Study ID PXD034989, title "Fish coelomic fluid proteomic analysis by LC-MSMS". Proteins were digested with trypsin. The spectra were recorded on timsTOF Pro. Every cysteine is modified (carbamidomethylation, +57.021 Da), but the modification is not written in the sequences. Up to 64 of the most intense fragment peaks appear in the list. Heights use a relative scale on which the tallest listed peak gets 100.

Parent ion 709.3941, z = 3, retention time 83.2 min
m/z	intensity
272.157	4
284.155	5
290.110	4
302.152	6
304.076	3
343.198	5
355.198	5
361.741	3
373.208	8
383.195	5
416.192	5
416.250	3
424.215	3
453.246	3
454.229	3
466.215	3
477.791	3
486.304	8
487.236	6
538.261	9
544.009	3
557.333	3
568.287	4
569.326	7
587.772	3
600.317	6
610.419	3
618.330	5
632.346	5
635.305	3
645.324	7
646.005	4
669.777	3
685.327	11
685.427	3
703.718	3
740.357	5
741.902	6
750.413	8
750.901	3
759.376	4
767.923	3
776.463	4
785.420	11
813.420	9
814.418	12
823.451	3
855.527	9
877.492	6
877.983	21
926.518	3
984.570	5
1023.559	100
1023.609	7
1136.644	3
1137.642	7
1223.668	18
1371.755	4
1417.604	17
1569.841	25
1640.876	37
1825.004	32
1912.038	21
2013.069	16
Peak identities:
538.261: y4
685.327: y5
813.420: y6
926.518: y7
1023.559: y8
1136.644: y9
1223.668: y10
1569.841: y13
785.420: y13^2+
1640.876: y14
877.492: y15^2+
1825.004: y16
1912.038: y17
2013.069: y18
373.208: b4
557.333: b6
284.155: b3-H2O
355.198: b4-H2O
703.718: precursor-NH3^3+
272.157: internal SAL
343.198: internal SALA
486.304: internal PIKF
Putative peptide: LTSALAAQFSIPIKFEYAR
Conf.: firm
Elemental formula: C100H156N24O27 | Calculated mass: 2125.1572 Da | Error: +1.5 ppm | Share of listed intensity explained: 61% | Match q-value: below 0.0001 | Order not shown by the fragments: A7-F9, E16-R19